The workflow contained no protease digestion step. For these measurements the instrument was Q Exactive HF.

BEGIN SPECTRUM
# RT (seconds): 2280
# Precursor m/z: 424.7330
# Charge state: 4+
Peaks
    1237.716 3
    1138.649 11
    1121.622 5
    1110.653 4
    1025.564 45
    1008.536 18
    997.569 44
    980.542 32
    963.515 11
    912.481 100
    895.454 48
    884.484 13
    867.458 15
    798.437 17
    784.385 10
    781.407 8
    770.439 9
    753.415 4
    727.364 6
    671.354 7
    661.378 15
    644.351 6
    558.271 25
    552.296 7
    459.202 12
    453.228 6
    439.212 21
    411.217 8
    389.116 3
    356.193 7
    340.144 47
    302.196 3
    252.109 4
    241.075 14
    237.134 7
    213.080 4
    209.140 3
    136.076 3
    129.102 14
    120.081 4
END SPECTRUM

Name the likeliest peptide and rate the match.
KGPLQHHNLLVCHVT - secure

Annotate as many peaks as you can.
HV-CO internal 209.140; CH-CO internal 213.080; HV internal 237.134; CH internal 241.075; HN internal 252.109; VCH internal 340.144; y3+ 356.193; VCHV internal 439.212; LVCH internal 453.228; y4+ 459.202; y5+ 558.271; b6-NH3+ 644.351; b6+ 661.378; y6+ 671.354; PLQHHN internal 727.364; a7+ 770.439; b7-NH3+ 781.407; b7+ 798.437; a8+ 884.484; b8-NH3+ 895.454; b8+ 912.481; a9+ 997.569; b9-NH3+ 1008.536; b9+ 1025.564; a10+ 1110.653; b10-NH3+ 1121.622; b10+ 1138.649; b11+ 1237.716

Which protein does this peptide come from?
HLA class II histocompatibility antigen, DP beta 1 chain (HLA-DPB1, P04440, Homo sapiens), residues 133 to 147.

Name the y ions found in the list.
y3, y4, y5 and y6.

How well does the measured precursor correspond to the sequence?
Taking 424.7332 as the calculated m/z, the error equals -0.6 ppm.

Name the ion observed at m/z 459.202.
m/z 459.202 represents y4+, namely the last 4 residues (CHVT), charge 1+.